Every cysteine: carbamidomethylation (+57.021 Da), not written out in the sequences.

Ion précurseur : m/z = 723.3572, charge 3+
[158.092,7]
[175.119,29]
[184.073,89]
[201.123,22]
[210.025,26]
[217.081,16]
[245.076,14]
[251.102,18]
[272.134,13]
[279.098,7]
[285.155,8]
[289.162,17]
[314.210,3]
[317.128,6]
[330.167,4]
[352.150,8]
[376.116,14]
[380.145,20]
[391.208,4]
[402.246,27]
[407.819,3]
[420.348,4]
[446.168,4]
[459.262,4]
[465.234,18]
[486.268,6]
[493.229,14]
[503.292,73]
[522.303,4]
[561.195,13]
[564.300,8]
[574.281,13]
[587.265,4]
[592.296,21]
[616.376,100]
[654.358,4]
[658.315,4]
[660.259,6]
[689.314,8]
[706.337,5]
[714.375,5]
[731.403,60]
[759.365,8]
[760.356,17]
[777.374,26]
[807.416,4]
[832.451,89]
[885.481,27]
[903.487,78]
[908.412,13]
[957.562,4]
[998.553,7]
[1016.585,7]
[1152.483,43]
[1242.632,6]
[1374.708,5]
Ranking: {"TN(+0.98)YIVNAMEDIATDITLNR": "near certain"}
Modified residues: deamidation on N2
Calculated monoisotopic mass: 2167.0467 Da
Intensity explained: 81%
Bond coverage: 16 of 18
Interpreted peaks: 616.376 y5 | 832.451 y7 | 903.487 y8 | 503.292 y4 | 731.403 y6 | 1152.483 b10 | 175.119 y1 | 885.481 y8-H2O | 402.246 y3 | 777.374 b7 | 592.296 b5 | 380.145 b3 | 465.234 a4 | 251.102 N(+0.98)Y-CO internal | 289.162 y2 | 760.356 b7-NH3 | 217.081 b2 | 493.229 b4 | 376.116 MED internal | 245.076 ED internal | 272.134 y2-NH3 | 574.281 b5-H2O | 908.412 b8 | 352.150 a3 | 689.314 b6-NH3 | 564.300 a5 | 285.155 VNA internal | 759.365 b7-H2O | 998.553 y9-H2O | 279.098 N(+0.98)Y internal | 158.092 y1-NH3 | 1016.585 y9 | 486.268 y4-NH3 | 317.128 NAM internal | 1242.632 y11-H2O | 706.337 b6 | 714.375 y6-NH3 | 330.167 TDI internal | 446.168 NAME internal

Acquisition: Source organism: Salmo salar. Sample conditions: material: blood plasma. The digestion used trypsin. The instrument was Q Exactive.